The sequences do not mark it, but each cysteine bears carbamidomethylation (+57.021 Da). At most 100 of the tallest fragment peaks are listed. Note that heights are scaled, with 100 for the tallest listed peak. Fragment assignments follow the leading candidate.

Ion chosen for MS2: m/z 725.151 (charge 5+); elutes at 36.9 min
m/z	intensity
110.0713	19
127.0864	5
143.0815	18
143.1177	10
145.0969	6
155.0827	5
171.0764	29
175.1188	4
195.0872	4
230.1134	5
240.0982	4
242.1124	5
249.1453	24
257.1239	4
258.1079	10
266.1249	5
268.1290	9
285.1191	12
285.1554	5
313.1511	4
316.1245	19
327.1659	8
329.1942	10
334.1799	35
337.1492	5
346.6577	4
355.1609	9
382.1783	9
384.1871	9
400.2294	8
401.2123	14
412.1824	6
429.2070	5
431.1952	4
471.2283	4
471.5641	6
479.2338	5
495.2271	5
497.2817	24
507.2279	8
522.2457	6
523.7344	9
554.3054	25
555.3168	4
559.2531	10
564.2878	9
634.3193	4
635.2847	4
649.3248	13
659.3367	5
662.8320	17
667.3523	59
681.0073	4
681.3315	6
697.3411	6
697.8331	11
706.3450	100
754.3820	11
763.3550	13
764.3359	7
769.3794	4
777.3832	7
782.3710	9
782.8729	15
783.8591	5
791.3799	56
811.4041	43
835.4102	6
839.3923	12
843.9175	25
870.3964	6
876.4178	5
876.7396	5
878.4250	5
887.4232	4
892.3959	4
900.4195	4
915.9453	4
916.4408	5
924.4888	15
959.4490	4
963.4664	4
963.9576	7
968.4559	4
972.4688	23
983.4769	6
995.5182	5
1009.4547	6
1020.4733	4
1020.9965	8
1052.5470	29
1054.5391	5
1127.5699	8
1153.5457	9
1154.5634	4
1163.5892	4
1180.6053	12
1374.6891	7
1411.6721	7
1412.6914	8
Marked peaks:
immonium H 110.0713
internal-GP-28 127.0864
internal-AA 143.0815
internal-GP 155.0827
internal-P(ox)G 171.0764
y1 175.1188
internal-GH 195.0872
internal-P(ox)GS-18 240.0982
internal-P(ox)GA 242.1124
y5(2+) 249.1453
internal-QGA 257.1239
internal-P(ox)GS 258.1079
internal-HQ 266.1249
internal-P(ox)GP 268.1290
internal-P(ox)GN 285.1191
internal-NGI 285.1554
internal-P(ox)GAA 313.1511
b4 316.1245
y3 329.1942
y7(2+) 334.1799
internal-PP(ox)GS 355.1609
y4 400.2294
a5 401.2123
b5-17 412.1824
b5 429.2070
b14(3+) 471.2283
b14(3+) iso1 471.5641
y5 497.2817
internal-P(ox)GAAGH 507.2279
y6 554.3054
b11(2+) 564.2878
b13(2+) 649.3248
y14(2+) 659.3367
y7 667.3523
b14-18(2+) 697.3411
b14-17(2+) 697.8331
b14(2+) 706.3450
y8 754.3820
b16-18(2+) 782.3710
b16-17(2+) 782.8729
b16(2+) 791.3799
y9 811.4041
y19-17(2+) 835.4102
y19(2+) 843.9175
y20-18(2+) 878.4250
y30(3+) 900.4195
y21(2+) 915.9453
y21(2+) iso1 916.4408
y10 924.4888
b20-18(2+) 959.4490
b10-17 963.4664
y22-17(2+) 963.9576
b20(2+) 968.4559
y22(2+) 972.4688
y11 995.5182
y23(2+) 1020.9965
y12 1052.5470
b11 1127.5699
y13-17 1163.5892
y13 1180.6053
y15 1374.6891
b14 1411.6721
Hits:
  GSNGIKGH(ox)RGFP(ox)GNP(ox)GPP(ox)GSP(ox)GAAGHQGAIGSP(ox)GPAGPR (confidence 75%)

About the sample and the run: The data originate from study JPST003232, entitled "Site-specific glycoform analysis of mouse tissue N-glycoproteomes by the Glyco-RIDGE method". Species: Mus musculus. The sample: material: stomach. Protease used: trypsin. Instrument | LTQ Orbitrap Velos.